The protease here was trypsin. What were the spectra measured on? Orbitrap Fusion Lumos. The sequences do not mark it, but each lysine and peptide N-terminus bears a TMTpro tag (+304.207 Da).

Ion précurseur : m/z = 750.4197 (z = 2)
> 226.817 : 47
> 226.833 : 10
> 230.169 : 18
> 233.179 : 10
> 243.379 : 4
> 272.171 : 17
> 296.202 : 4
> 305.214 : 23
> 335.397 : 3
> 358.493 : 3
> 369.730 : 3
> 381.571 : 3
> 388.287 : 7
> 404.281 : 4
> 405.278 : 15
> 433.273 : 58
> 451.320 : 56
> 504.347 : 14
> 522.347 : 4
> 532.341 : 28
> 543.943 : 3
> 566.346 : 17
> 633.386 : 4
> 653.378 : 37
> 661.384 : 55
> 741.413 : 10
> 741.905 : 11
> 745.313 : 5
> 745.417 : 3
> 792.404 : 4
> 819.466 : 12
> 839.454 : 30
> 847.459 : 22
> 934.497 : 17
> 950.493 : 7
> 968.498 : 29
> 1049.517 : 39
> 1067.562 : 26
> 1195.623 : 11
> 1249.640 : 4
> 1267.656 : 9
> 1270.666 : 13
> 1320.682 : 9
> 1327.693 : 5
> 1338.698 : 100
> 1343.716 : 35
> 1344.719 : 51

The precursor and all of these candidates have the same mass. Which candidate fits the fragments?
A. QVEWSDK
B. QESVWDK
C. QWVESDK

Which one? A, QVEWSDK.

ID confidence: 0.99
Peak annotations:
- 305.214: whole tag
- 405.278: a1
- 433.273: b1
- 451.320: y1
- 504.347: a2
- 532.341: b2
- 566.346: y2
- 633.386: a3
- 653.378: y3
- 661.384: b3
- 741.413: prec-H2O++
- 741.905: prec-NH3++
- 819.466: a4
- 839.454: y4
- 847.459: b4
- 934.497: b5
- 950.493: y5-H2O
- 968.498: y5
- 1049.517: b6
- 1067.562: y6